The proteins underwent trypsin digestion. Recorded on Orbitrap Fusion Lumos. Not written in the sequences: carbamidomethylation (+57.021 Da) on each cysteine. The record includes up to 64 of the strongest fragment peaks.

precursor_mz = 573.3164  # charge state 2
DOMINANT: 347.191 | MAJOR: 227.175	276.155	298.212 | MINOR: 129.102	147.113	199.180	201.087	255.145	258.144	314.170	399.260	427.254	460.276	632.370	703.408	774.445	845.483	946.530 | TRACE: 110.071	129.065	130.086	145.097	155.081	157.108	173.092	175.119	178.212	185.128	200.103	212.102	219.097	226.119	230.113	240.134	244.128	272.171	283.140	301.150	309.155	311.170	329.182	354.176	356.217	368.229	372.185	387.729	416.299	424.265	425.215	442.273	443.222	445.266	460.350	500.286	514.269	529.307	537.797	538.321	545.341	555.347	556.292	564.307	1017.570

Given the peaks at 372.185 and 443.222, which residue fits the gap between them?
Between the peaks lies a gap of 71.037, matching alanine (A), for which the residue mass is 71.037.

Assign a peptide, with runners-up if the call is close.
AGATAAASEIKR
ID confidence: 99%
Other candidates: n/a

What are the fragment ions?
129.065: b2+; 157.108: y1-H2O+; 175.119: y1+; 200.103: b3+; 212.102: int(GAT-H2O); 226.119: int(ATA-H2O); 230.113: int(GAT); 244.128: int(ATA); 283.140: b4-H2O+; 301.150: b4+; 354.176: b5-H2O+; 372.185: b5+; 387.729: y7++; 416.299: y3+; 425.215: b6-H2O+; 443.222: b6+; 500.286: y10-H2O++; 537.797: y11++; 545.341: y4+; 564.307: p-H2O++; 632.370: y5+; 703.408: y6+; 774.445: y7+; 845.483: y8+; 946.530: y9+; 1017.570: y10+